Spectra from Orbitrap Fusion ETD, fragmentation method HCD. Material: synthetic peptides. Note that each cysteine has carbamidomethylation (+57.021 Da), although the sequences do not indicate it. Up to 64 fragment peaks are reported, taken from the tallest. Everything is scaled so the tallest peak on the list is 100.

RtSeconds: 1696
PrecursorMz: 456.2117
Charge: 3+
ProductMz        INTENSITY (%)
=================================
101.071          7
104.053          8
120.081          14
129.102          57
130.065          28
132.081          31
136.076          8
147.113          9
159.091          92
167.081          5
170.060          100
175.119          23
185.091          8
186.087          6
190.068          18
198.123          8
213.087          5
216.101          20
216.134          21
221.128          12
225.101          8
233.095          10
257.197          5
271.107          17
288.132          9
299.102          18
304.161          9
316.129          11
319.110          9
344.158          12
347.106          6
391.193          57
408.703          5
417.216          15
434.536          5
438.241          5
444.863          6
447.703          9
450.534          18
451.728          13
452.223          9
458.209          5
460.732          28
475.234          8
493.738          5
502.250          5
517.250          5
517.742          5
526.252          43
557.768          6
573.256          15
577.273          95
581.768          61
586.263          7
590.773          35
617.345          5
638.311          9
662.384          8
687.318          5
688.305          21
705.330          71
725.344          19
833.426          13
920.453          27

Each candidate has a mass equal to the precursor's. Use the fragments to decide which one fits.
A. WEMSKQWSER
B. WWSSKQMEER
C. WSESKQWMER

A fits best.

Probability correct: 99%
Peak labels:
175.119,y1 +R
304.161,y2 +E
391.193,y3 +S
577.273,y4 +W
705.330,y5 +Q
833.426,y6 +K
417.216,y6++
920.453,y7 +S
460.732,y7++
526.252,y8++ +M
590.773,y9++ +E
316.129,b2 +WE
687.318,y5-H2O
688.305,y5-NH3
408.703,y6-NH3++
451.728,y7-H2O++
452.223,y7-NH3++
517.250,y8-H2O++
517.742,y8-NH3++
581.768,y9-H2O++
288.132,a2
450.534,prec-NH3+++
198.123,internal SK-H2O
216.134,internal SK
475.234,internal MSKQ
101.071,Q immonium
104.053,M immonium
159.091,W immonium